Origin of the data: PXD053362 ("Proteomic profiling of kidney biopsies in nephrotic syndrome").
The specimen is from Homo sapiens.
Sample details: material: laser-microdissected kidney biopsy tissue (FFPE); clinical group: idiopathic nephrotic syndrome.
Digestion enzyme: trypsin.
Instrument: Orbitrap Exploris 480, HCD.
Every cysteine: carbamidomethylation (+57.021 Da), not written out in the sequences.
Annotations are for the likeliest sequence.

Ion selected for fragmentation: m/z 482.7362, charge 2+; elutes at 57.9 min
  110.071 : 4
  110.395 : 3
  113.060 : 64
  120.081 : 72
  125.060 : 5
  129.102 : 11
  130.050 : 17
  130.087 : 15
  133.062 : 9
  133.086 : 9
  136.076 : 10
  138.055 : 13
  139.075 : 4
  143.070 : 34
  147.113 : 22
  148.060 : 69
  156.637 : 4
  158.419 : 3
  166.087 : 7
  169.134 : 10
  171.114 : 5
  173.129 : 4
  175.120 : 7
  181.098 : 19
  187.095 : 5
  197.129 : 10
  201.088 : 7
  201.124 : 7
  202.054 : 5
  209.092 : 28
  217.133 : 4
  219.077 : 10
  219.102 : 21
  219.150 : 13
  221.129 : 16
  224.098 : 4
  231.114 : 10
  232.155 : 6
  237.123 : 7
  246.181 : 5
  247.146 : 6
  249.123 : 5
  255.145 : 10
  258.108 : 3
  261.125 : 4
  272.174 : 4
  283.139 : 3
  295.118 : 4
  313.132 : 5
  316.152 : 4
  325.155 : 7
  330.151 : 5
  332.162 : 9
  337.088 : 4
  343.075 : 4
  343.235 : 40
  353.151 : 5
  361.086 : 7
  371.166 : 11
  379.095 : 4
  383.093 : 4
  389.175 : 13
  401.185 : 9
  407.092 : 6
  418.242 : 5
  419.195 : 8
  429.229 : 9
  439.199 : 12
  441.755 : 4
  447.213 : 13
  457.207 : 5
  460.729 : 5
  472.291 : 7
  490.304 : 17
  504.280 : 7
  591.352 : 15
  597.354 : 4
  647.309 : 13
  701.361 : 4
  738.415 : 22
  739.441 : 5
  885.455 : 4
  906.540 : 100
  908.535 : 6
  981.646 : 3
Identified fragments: y1 +E at 148.060, y2 +A at 219.102, b2 +AM(ox) at 219.077, b3 +L at 332.162, b4 +S at 419.195, b6 +ID at 647.309, y1-18 at 130.050, y2-18 at 201.088, b4-18 at 401.185
Candidates, best first:
1. AM(ox)LSIDVAE (high)
Modifications: oxidation on M2 | Elemental formula: C40H69N9O16S | Bonds covered: 6 of 8 | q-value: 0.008 | Protein: Protein-glutamine gamma-glutamyltransferase E (TGM3, Q08188) | Precursor neutral mass: 963.458 Da | Residues whose order the peaks leave open: A1-M2, I5-D6